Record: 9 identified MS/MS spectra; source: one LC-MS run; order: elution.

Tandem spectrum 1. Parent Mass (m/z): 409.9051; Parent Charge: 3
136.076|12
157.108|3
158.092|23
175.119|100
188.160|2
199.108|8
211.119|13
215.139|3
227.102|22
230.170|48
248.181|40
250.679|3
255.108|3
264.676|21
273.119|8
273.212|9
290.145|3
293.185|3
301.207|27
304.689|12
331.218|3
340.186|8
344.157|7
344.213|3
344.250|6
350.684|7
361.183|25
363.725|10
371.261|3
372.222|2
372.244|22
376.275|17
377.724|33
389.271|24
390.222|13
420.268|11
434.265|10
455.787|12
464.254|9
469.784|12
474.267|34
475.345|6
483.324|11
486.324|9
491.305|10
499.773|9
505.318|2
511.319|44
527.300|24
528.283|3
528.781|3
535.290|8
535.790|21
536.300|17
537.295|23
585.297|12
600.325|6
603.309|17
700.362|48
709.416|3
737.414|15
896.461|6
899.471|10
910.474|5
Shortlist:
  (tmt)-AARPEIADR [confident, 99%]
Calculated monoisotopic mass: 1226.6934 Da; Share of listed intensity explained: 66%; Bond coverage: 8 of 8
Fragment matches: 175.119 [y1]; 290.145 [y2]; 361.183 [y3]; 474.267 [y4]; 603.309 [y5]; 700.362 [y6]; 350.684 [y6++]; 464.254 [y8++]; 301.207 [b1]; 372.244 [b2]; 264.676 [b3++]; 377.724 [b5++]; 434.265 [b6++]; 469.784 [b7++]; 527.300 [b8++]; 157.108 [y1-H2O]; 158.092 [y1-NH3]; 273.119 [y2-NH3]; 344.157 [y3-NH3]; 585.297 [y5-H2O]; 910.474 [y8-NH3]; 511.319 [b3-NH3]; 304.689 [b4-NH3++]; 737.414 [b5-NH3]; 273.212 [a1]; 344.250 [a2]; 199.108 [internal PE-CO]; 227.102 [internal PE]; 340.186 [internal PEI]; 230.170 [cleaved tag]

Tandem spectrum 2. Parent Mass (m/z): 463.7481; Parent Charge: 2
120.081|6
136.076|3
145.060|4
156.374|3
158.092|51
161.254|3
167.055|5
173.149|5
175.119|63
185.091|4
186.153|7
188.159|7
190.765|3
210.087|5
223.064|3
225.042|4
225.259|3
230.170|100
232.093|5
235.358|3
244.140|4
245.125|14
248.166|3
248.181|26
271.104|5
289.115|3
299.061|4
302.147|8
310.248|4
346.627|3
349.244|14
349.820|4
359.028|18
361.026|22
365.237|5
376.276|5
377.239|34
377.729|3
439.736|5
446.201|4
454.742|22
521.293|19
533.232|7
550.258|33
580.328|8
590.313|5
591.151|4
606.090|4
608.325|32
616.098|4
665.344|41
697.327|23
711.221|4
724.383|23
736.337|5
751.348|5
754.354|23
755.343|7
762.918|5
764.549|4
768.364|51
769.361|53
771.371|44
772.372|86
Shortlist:
  (tmt)-FSGSGSR [fairly confident, 90%]
Calculated monoisotopic mass: 925.4820 Da; Share of listed intensity explained: 48%; Bond coverage: 5 of 6
Fragment matches: 175.119 [y1]; 550.258 [y6]; 377.239 [b1]; 521.293 [b3]; 608.325 [b4]; 665.344 [b5]; 158.092 [y1-NH3]; 244.140 [y2-H2O]; 245.125 [y2-NH3]; 302.147 [y3-NH3]; 446.201 [y5-NH3]; 533.232 [y6-NH3]; 590.313 [b4-H2O]; 349.244 [a1]; 580.328 [a4]; 454.742 [parent-H2O++]; 232.093 [internal SGS]; 289.115 [internal SGSG]; 120.081 [imm F]; 230.170 [cleaved tag]

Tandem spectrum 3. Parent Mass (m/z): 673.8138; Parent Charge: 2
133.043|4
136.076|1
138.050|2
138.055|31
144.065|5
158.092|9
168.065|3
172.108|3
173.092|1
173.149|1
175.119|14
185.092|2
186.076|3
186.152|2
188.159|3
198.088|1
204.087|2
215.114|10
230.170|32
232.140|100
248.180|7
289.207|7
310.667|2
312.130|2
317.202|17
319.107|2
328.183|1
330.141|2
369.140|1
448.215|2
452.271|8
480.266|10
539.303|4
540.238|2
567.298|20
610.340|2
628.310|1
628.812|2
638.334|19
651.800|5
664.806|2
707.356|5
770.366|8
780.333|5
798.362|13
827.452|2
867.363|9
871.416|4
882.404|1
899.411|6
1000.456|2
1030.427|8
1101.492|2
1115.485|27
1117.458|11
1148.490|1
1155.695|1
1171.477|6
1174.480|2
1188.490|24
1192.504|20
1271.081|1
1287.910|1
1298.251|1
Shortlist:
  (tmt)-SYSAC(cam)TTDGR [confident, 99%]
Calculated monoisotopic mass: 1345.6135 Da; Share of listed intensity explained: 68%; Bond coverage: 9 of 9
Fragment matches: 175.119 [y1]; 232.140 [y2]; 448.215 [y4]; 780.333 [y7]; 867.363 [y8]; 1030.427 [y9]; 317.202 [b1]; 480.266 [b2]; 567.298 [b3]; 638.334 [b4]; 798.362 [b5]; 899.411 [b6]; 1000.456 [b7]; 1115.485 [b8]; 158.092 [y1-NH3]; 215.114 [y2-NH3]; 330.141 [y3-NH3]; 289.207 [a1]; 452.271 [a2]; 539.303 [a3]; 610.340 [a4]; 770.366 [a5]; 871.416 [a6]; 664.806 [parent-H2O++]; 319.107 [internal SAC(cam)]; 133.043 [imm C(cam)]; 136.076 [imm Y]; 230.170 [cleaved tag]

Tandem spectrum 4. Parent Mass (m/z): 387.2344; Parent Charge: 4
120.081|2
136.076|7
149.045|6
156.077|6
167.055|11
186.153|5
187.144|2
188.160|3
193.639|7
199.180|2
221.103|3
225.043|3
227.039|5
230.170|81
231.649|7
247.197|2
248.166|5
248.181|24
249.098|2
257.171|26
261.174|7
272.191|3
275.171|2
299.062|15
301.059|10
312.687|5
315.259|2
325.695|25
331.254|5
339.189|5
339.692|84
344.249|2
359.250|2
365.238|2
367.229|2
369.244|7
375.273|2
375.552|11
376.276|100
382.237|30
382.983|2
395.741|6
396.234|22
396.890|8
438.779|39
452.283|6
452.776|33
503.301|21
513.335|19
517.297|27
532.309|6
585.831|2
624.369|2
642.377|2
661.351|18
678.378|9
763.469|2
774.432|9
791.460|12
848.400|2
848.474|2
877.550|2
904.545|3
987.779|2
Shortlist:
  (tmt)-RYELLEHK(tmt) [confident, 99%]
Calculated monoisotopic mass: 1544.9081 Da; Share of listed intensity explained: 61%; Bond coverage: 7 of 7
Fragment matches: 376.276 [y1]; 513.335 [y2]; 257.171 [y2++]; 642.377 [y3]; 193.639 [b1++]; 275.171 [b2++]; 678.378 [b3]; 339.692 [b3++]; 791.460 [b4]; 396.234 [b4++]; 904.545 [b5]; 452.776 [b5++]; 517.297 [b6++]; 585.831 [b7++]; 359.250 [y1-NH3]; 624.369 [y3-H2O]; 312.687 [y3-H2O++]; 532.309 [b2-NH3]; 661.351 [b3-NH3]; 774.432 [b4-NH3]; 763.469 [a4]; 136.076 [imm Y]; 230.170 [cleaved tag]

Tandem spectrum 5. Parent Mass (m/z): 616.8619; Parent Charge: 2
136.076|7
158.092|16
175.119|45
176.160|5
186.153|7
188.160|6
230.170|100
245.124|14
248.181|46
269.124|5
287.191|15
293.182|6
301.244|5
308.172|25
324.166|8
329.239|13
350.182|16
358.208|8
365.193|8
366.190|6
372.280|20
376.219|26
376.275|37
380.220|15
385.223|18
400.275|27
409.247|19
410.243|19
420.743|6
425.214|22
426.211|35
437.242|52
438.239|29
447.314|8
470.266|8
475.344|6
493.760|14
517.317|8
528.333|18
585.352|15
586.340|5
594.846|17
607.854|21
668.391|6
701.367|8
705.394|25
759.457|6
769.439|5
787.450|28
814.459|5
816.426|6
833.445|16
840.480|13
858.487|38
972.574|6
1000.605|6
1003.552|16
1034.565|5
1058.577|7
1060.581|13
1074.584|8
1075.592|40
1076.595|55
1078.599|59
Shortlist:
  (tmt)-GLQGTTALSR [confident, 99%]
Calculated monoisotopic mass: 1231.7087 Da; Share of listed intensity explained: 38%; Bond coverage: 7 of 9
Fragment matches: 175.119 [y1]; 705.394 [y7]; 833.445 [y8]; 287.191 [b1]; 400.275 [b2]; 528.333 [b3]; 585.352 [b4]; 787.450 [b6]; 858.487 [b7]; 158.092 [y1-NH3]; 245.124 [y2-NH3]; 358.208 [y3-NH3]; 816.426 [y8-NH3]; 668.391 [b5-H2O]; 769.439 [b6-H2O]; 840.480 [b7-H2O]; 372.280 [a2]; 759.457 [a6]; 607.854 [parent-H2O++]; 230.170 [cleaved tag]

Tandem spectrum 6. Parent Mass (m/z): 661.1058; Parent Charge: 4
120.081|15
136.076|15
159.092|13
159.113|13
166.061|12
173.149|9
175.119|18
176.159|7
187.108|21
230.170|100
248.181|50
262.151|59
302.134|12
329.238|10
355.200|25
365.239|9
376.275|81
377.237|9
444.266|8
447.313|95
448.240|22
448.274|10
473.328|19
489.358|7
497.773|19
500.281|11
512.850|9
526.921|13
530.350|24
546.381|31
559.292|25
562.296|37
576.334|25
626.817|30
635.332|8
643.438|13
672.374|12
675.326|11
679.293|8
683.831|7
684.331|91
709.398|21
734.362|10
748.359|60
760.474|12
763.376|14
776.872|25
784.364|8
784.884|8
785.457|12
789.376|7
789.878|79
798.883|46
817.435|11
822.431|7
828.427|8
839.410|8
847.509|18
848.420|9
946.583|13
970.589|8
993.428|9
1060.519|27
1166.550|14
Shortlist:
  (tmt)-RAHDWVEEDQTVVSVDVAK(tmt) [confident, 99%]
Calculated monoisotopic mass: 2640.3913 Da; Share of listed intensity explained: 60%; Bond coverage: 14 of 18
Fragment matches: 376.275 [y1]; 447.313 [y2]; 546.381 [y3]; 760.474 [y5]; 847.509 [y6]; 946.583 [y7]; 709.398 [b4]; 355.200 [b4++]; 448.240 [b5++]; 497.773 [b6++]; 562.296 [b7++]; 626.817 [b8++]; 684.331 [b9++]; 748.359 [b10++]; 798.883 [b11++]; 848.420 [b12++]; 675.326 [b9-H2O++]; 789.878 [b11-H2O++]; 839.410 [b12-H2O++]; 159.113 [internal VS-CO]; 187.108 [internal VS]; 302.134 [internal SVD]; 159.092 [imm W]; 230.170 [cleaved tag]

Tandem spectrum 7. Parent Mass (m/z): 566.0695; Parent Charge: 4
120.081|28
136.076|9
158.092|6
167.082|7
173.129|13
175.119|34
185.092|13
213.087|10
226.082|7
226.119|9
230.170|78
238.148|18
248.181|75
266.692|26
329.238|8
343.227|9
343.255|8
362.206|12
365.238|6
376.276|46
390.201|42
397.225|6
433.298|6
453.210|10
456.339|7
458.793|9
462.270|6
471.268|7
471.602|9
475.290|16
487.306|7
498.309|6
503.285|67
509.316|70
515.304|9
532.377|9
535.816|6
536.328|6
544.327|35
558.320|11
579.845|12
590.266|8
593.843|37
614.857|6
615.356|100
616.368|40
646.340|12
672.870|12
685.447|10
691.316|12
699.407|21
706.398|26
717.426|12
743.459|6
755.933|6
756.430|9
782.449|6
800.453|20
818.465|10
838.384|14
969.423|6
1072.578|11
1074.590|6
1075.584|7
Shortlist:
  (tmt)-C(cam)ILTTVDPDTGVIDRK(tmt) [confident, 99%]
Calculated monoisotopic mass: 2260.2503 Da; Share of listed intensity explained: 52%; Bond coverage: 10 of 15
Fragment matches: 376.276 [y1]; 532.377 [y2]; 266.692 [y2++]; 458.793 [y6++]; 509.316 [y7++]; 615.356 [y9++]; 672.870 [y10++]; 390.201 [b1]; 503.285 [b2]; 616.368 [b3]; 818.465 [b5]; 743.459 [y4-NH3]; 558.320 [y8-NH3++]; 699.407 [b4-H2O]; 800.453 [b5-H2O]; 362.206 [a1]; 475.290 [a2]; 185.092 [internal DP-CO]; 213.087 [internal DP]; 230.170 [cleaved tag]

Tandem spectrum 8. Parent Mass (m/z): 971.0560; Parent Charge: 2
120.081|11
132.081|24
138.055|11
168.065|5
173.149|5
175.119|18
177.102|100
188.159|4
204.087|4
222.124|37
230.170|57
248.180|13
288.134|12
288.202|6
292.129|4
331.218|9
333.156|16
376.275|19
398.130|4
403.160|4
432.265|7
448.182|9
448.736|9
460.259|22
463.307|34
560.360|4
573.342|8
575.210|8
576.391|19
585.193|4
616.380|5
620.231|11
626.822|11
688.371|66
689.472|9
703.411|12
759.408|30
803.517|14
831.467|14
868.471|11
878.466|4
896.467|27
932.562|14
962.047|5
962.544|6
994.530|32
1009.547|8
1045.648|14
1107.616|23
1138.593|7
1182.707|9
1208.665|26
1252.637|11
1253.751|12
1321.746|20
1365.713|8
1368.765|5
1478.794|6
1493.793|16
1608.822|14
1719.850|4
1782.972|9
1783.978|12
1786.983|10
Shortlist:
  (tmt)-TELDAHLENLLSK(tmt) [confident, 99%]
Calculated monoisotopic mass: 1940.0984 Da; Share of listed intensity explained: 47%; Bond coverage: 12 of 12
Fragment matches: 376.275 [y1]; 463.307 [y2]; 576.391 [y3]; 689.472 [y4]; 803.517 [y5]; 932.562 [y6]; 1045.648 [y7]; 1182.707 [y8]; 1253.751 [y9]; 1368.765 [y10]; 331.218 [b1]; 460.259 [b2]; 573.342 [b3]; 688.371 [b4]; 759.408 [b5]; 896.467 [b6]; 448.736 [b6++]; 1009.547 [b7]; 1138.593 [b8]; 1252.637 [b9]; 626.822 [b9++]; 1365.713 [b10]; 1478.794 [b11]; 432.265 [a2]; 868.471 [a6]; 962.047 [parent-H2O++]; 962.544 [parent-NH3++]; 230.170 [cleaved tag]

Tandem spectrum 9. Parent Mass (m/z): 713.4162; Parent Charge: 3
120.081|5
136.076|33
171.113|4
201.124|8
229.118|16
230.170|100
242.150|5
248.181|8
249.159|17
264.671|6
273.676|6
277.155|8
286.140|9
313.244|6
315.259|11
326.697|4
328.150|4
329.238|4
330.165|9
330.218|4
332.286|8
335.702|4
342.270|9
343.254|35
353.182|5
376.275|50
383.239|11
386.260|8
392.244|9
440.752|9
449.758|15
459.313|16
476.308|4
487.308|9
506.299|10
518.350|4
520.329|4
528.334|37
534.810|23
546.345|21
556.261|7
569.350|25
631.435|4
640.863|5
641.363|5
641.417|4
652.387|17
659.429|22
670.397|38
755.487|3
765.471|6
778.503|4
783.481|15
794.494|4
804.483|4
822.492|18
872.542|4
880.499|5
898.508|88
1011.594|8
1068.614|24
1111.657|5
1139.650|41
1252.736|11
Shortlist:
  (tmt)-LPETIDLGALYLSM(ox)K(tmt) [fairly confident, 90%]
Calculated monoisotopic mass: 2137.2110 Da; Share of listed intensity explained: 74%; Bond coverage: 10 of 14
Fragment matches: 376.275 [y1]; 343.254 [b1]; 569.350 [b3]; 670.397 [b4]; 783.481 [b5]; 898.508 [b6]; 1011.594 [b7]; 1068.614 [b8]; 1139.650 [b9]; 1252.736 [b10]; 459.313 [y2-CH4SO]; 546.345 [y3-CH4SO]; 659.429 [y4-CH4SO]; 822.492 [y5-CH4SO]; 652.387 [b4-H2O]; 765.471 [b5-H2O]; 880.499 [b6-H2O]; 315.259 [a1]; 755.487 [a5]; 1111.657 [a9]; 171.113 [internal LG]; 201.124 [internal LS]; 229.118 [internal ID]; 242.150 [internal LGA]; 249.159 [internal LY-CO]; 277.155 [internal LY]; 286.140 [internal DLG]; 328.150 [internal PET]; 330.165 [internal TID]; 556.261 [internal PETID]; 136.076 [imm Y]; 230.170 [cleaved tag]

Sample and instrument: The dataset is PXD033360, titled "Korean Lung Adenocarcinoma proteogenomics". The sample was obtained from Homo sapiens. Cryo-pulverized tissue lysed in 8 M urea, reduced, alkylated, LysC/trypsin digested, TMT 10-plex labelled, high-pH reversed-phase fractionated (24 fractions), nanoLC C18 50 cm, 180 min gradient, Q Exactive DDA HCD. Sample details: material: lung tissue; clinical group: never-smoker lung adenocarcinoma without EGFR or ALK alteration; extract: tryptic peptides, high-pH reversed-phase fraction, global proteome; fraction: 21. Digestion of the proteins employed trypsin. Instrument: Q Exactive, HCD.